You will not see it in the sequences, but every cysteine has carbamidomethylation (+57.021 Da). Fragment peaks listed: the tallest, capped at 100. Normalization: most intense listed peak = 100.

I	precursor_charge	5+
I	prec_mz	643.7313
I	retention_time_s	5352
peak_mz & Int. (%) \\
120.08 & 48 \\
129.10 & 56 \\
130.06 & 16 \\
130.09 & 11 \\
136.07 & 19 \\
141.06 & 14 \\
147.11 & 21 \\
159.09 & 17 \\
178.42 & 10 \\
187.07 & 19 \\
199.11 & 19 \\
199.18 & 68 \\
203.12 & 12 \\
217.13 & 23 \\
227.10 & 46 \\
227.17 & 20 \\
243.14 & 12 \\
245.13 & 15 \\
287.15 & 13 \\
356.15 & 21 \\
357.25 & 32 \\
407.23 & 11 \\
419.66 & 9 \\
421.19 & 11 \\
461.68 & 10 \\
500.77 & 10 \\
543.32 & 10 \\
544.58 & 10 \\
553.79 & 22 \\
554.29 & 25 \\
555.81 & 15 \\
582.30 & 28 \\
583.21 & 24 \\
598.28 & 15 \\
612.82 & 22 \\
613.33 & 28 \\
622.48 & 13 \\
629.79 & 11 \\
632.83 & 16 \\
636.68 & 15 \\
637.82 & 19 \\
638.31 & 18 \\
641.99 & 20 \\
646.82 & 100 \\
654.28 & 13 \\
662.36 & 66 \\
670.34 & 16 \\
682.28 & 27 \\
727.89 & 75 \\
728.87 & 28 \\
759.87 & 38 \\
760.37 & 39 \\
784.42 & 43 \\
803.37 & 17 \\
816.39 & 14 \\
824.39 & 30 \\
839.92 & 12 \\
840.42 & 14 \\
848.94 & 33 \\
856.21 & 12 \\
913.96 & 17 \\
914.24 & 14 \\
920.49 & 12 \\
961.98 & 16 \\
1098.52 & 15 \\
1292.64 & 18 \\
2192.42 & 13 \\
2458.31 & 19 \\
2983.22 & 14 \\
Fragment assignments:
646.82,b11++
727.89,y12++
662.36,y11++
129.10,y1-H2O
120.08,immonium F
227.10,internal-EP
784.42,y13++
760.37,b13++ 13C
759.87,b13++
848.94,y14++
357.25,y3
824.39,b14++
582.30,b10++
613.33,y10++ 13C
554.29,b9++ 13C
217.13,internal-LM-CO
553.79,b9++
612.82,y10++
147.11,y1
356.15,internal-EPE
637.82,b11-H2O++
187.07,internal-GE
199.11,internal-EP-CO
638.31,b11-NH3++
1292.64,b11
159.09,immonium W
961.98,y16++
245.13,internal-LM
840.42,y14-NH3++
287.15,b2-NH3
920.49,b7
243.14,internal-EL
130.09,y1-NH3
Sequence: FRKLNFNGEGEPEELMVDNWRPAQPLK
Estimated probability: 0.90
Alternative assignments: none
PTMs: none; Molecular formula: C144H220N40O42S; Theoretical neutral mass: 3213.6030 Da; Intensity explained: 63%; Bonds covered: 11 of 26; Protein: Carbonic anhydrase 2 (CA2, P00918); Position in protein: 225-251; Organism: Homo sapiens; Measured neutral mass: 3213.620 Da

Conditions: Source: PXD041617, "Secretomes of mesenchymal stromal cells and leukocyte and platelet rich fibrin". The sample derives from Homo sapiens. Conditions of this sample: material: L-PRF conditioned medium; extract: conditioned medium, 3 kDa ultrafiltration. Protein cleavage by trypsin. MS instrument: LTQ Orbitrap Elite | fragmentation: HCD.